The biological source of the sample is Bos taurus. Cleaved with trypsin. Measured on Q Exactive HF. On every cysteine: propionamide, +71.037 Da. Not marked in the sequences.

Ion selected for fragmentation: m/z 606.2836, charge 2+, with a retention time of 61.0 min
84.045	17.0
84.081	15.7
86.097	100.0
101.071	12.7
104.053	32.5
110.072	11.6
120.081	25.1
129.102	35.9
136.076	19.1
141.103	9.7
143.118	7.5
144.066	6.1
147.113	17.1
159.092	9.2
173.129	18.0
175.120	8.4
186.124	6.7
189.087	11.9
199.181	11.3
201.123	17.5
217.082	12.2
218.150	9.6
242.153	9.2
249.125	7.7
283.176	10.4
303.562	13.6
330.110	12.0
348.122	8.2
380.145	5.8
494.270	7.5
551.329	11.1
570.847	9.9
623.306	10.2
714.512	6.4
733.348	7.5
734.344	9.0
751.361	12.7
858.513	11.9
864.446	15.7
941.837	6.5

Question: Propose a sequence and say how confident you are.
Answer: DTMLQEFEAK
Assignment confidence: very high

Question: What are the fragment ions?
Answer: imm. E-18 84.045 | imm. K-17 84.081 | imm. L/I 86.097 | imm. Q 101.071 | imm. M 104.053 | imm. F 120.081 | y1-18 129.102 | y1 147.113 | a2 189.087 | y2-17 201.123 | b2 217.082 | y2 218.150 | b3-18 330.110 | b3 348.122 | y5 623.306 | y6-18 733.348 | y6-17 734.344 | y6 751.361 | y7 864.446

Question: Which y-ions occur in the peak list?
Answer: y1, y2, y5, y6 and y7.

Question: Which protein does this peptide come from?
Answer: GRIP and coiled-coil domain containing 2 (GCC2, E1BB16), residues 576 to 585.